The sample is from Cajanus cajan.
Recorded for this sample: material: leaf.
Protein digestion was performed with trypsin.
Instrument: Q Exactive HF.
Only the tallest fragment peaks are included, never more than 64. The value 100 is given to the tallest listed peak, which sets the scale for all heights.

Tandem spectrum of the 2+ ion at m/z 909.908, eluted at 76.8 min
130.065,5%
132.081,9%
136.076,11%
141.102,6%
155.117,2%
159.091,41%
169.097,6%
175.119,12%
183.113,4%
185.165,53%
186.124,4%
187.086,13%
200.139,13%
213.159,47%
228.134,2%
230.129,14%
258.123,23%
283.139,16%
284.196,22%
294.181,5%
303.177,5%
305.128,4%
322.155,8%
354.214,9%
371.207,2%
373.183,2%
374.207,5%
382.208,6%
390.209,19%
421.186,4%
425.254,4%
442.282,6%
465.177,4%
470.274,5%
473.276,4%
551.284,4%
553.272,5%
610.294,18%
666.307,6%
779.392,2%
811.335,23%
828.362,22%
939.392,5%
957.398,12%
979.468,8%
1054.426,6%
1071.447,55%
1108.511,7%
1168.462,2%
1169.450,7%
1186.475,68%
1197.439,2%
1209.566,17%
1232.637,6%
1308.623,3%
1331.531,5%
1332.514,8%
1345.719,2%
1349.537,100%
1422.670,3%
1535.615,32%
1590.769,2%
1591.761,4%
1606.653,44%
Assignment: VIAWYDNEW(+31.99)GYSQR
Probability: 90%
Modifications: dioxidation on W9; Elemental formula: C83H111N21O26; Monoisotopic mass: 1817.8009 Da; Cleavages seen: 12 of 13; Protein: Glyceraldehyde-3-phosphate dehydrogenase (KK1_044143, A0A151QX09); Neutral mass: 1817.801 Da
Annotated peaks: 136.076 is immonium Y, 159.091 is immonium W, 175.119 is y1+, 185.165 is a2+, 213.159 is b2+, 230.129 is int AW-CO, 258.123 is int AW, 284.196 is b3+, 303.177 is y2+, 371.207 is int IAW, 373.183 is y3-NH3+, 390.209 is y3+, 421.186 is int AWY, 442.282 is a4+, 465.177 is int WYD, 470.274 is b4+, 553.272 is y4+, 610.294 is y5+, 811.335 is y6-NH3+, 828.362 is y6+, 939.392 is y7-H2O+, 957.398 is y7+, 1054.426 is y8-NH3+, 1071.447 is y8+, 1168.462 is y9-H2O+, 1169.450 is y9-NH3+, 1186.475 is y9+, 1331.531 is y10-H2O+, 1332.514 is y10-NH3+, 1349.537 is y10+, 1535.615 is y11+, 1606.653 is y12+